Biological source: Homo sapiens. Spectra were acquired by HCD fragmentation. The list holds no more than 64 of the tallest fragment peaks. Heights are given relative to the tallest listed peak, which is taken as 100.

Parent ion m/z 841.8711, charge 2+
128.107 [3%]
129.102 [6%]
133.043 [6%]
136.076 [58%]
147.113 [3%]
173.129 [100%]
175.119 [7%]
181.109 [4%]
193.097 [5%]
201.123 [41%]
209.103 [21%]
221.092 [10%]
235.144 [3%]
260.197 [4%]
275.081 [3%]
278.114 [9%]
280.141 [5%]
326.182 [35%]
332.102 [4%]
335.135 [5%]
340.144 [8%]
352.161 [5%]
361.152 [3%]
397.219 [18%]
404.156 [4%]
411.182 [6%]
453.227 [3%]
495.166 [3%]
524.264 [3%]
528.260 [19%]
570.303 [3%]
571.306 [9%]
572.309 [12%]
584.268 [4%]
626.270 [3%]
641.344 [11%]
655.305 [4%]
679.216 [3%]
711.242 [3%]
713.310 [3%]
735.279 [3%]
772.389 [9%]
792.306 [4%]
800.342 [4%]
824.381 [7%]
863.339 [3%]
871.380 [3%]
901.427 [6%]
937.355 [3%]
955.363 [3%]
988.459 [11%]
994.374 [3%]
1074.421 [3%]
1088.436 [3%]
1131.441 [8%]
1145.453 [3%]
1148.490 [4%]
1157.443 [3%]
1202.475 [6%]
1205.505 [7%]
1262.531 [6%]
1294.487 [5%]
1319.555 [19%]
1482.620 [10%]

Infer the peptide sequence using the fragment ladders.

Precursor neutral mass is 1681.728 Da (m/z 841.8711, charge state 2+).

From a start of water plus a proton (19.018), the y ions read from the C-terminal end:
y 326.182: +307.164 = an unresolved gap
y 397.219: +71.037 = A
y 528.260: +131.041 = M
y 641.344: +113.084 = L/I
y 772.389: +131.045 = M
y 901.427: +129.038 = E
y 988.459: +87.032 = S
y 1148.490: +160.031 = C(+57.02)
y 1205.505: +57.015 = G
y 1262.531: +57.026 = G
y 1319.555: +57.024 = G
y 1482.620: +163.065 = Y
The gap from the last y ion to the whole peptide (MH+) is 200.11, which corresponds to possibly L/I + S, or T + V

The steps fix (200.11 Da)YGGGC[+57.0215]SEMLMA(307.164 Da), where a mass stands for residues that they leave open. L stands for leucine or isoleucine, which have the same mass.

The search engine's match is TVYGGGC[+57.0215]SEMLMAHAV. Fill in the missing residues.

- TV: calculated 200.116, observed 200.11
- HAV: calculated 307.164, observed 307.164
Total: 1681.726 Da calculated, 1681.728 Da from the precursor.

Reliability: 0.99
Labelled peaks:
133.043	immonium C(cam)
136.076	immonium Y
173.129	a2
181.109	internal AH-28
193.097	internal YG-28
201.123	b2
209.103	internal AH
221.092	internal YG
275.081	internal GGC[+57.0215]
278.114	internal YGG
280.141	internal AHA
326.182	y3
332.102	internal GGGC[+57.0215]
335.135	internal YGGG
340.144	internal MAH
397.219	y4
411.182	internal MAHA
453.227	internal LMAH
528.260	y5
641.344	y6
772.389	y7
901.427	y8
988.459	y9
1148.490	y10
1205.505	y11
1262.531	y12
1319.555	y13
1482.620	y14